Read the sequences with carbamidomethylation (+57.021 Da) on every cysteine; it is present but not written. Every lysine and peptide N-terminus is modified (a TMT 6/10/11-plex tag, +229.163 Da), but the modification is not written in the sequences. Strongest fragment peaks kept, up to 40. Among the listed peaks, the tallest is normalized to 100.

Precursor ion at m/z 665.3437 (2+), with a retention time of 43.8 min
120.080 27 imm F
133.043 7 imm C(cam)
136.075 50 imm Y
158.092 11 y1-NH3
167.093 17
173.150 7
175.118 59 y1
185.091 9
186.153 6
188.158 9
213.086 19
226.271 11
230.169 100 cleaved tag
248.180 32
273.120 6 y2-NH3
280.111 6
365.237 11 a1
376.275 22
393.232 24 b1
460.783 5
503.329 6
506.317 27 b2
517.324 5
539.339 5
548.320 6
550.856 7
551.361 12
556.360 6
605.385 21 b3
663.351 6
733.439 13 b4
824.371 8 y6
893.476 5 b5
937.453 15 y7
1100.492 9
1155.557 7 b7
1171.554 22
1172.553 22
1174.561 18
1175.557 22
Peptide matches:
1. YLVQCFDR (near certain, 99%)
Monoisotopic mass: 1328.6750 Da | Precursor error: -1.6 ppm | Share of listed intensity explained: 58% | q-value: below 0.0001 | Protein: Guanine nucleotide-binding protein subunit alpha-12 (GNA12, Q03113) | Species: Homo sapiens | Precursor neutral mass: 1328.673 Da

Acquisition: The specimen is from Homo sapiens. The sample: strain: SaOS-2; material: osteosarcoma cells; tmt mix: MST4 overexpression and empty vector control, three replicates each. The digestion used trypsin. Data were collected with HCD fragmentation on Orbitrap Fusion.